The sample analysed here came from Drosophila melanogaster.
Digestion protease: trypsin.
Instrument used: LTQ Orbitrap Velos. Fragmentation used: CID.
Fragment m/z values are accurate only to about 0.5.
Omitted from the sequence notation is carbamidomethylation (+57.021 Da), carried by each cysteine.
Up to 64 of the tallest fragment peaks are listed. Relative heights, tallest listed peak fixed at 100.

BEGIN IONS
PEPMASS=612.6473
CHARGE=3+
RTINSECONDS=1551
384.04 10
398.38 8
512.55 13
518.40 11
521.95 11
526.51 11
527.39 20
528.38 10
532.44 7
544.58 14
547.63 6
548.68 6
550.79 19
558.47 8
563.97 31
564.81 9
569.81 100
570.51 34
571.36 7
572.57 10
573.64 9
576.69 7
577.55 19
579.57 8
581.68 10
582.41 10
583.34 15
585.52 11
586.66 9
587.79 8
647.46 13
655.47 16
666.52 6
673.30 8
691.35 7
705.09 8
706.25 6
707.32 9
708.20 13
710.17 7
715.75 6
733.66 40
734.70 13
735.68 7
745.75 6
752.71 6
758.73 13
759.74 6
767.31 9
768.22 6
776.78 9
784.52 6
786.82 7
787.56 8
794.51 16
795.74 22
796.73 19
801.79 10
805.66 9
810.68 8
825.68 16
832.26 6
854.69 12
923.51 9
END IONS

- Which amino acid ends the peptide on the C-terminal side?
  K, lysine.

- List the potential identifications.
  {"RIQEKEEEFENTRK": 0.99}

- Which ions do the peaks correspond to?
  b3 398.38
y4 518.40
b8++ 521.95
b4 527.39
b13+++ 563.97
y5 647.46
b5 or y10++ 655.47
b6 784.52
y6 794.51
y7 923.51